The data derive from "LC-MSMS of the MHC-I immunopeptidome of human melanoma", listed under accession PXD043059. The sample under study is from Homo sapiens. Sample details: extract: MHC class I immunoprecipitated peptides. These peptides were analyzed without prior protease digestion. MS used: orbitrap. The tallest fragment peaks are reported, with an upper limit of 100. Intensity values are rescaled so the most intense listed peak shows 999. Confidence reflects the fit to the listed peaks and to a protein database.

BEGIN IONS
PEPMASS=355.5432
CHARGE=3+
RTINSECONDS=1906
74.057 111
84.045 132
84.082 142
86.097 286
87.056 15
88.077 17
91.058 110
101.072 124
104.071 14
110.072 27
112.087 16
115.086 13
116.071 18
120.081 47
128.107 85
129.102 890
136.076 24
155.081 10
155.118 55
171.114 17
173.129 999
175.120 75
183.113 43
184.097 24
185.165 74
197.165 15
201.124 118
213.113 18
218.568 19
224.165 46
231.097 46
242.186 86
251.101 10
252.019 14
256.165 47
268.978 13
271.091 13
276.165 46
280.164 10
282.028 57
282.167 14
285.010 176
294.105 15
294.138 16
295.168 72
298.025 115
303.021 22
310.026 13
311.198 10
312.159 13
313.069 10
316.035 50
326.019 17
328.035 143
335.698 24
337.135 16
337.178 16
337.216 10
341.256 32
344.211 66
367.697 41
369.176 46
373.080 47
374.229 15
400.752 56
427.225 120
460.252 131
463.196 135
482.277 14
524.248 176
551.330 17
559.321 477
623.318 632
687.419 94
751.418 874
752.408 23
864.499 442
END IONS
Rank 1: TVIKVM(ox)TTR [secure, 99%]
Mods: oxidation on M6
Precursor error: +1.7 ppm
Share of listed intensity explained: 59%
Source protein: Protein Lines homolog 1 (LINS1, Q8NG48)
Location: 94-102
Matched peaks: a2 = 173.129; y6 = 751.418; y5 = 623.318; y5-CH4SO = 559.321; y7 = 864.499; imm(L/I) = 86.097; y4 = 524.248; imm(K-NH3) = 84.082; y4-CH4SO = 460.252; b2 = 201.124; y6-CH4SO = 687.419; internal IK = 242.186; y1 = 175.120; y2 = 276.165; b2-H2O = 183.113; y6-NH3++ = 367.697; internal VIK = 341.256; b6-H2O++ = 335.698; imm(R-NH3) = 112.087; y8++ = 482.277; y5++ = 312.159; y5-CH4SO++ = 280.164